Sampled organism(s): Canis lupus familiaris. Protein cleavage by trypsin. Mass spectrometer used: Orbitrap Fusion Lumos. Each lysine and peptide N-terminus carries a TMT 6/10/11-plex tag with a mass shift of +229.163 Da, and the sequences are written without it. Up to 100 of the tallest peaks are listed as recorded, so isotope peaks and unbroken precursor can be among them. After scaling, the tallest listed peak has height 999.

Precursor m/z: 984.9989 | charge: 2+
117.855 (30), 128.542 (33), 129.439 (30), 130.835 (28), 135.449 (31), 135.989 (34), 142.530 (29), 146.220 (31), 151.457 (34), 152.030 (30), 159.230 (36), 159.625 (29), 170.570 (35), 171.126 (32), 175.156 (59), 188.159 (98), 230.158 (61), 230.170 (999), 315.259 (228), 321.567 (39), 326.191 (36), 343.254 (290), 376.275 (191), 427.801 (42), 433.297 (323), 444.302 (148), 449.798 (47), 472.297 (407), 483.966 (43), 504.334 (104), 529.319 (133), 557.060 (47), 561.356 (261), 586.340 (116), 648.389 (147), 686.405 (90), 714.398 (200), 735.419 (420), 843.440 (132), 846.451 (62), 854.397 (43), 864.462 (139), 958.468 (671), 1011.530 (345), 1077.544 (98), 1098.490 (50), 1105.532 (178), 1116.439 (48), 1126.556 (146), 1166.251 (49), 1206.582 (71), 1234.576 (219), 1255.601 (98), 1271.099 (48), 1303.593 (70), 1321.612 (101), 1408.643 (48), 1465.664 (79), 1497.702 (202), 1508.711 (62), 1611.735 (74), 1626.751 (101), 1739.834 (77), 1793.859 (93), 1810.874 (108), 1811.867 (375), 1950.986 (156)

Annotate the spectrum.
376.275 = y1; 433.297 = y2; 504.334 = y3; 561.356 = y4; 648.389 = y5; 735.419 = y6; 864.462 = y7; 1011.530 = y8; 1126.556 = y9; 1255.601 = y10; 1497.702 = y13; 1626.751 = y14; 343.254 = b1; 472.297 = b2; 529.319 = b3; 586.340 = b4; 714.398 = b5; 843.440 = b6; 958.468 = b7; 1105.532 = b8; 1234.576 = b9; 1321.612 = b10; 1408.643 = b11; 1465.664 = b12; 846.451 = y7-H2O; 1303.593 = b10-H2O; 315.259 = a1; 444.302 = a2; 686.405 = a5; 1077.544 = a8; 1206.582 = a9; 230.170 = intact tag

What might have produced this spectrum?
- LEGGQEDFESSGAGK (almost certain, 99%)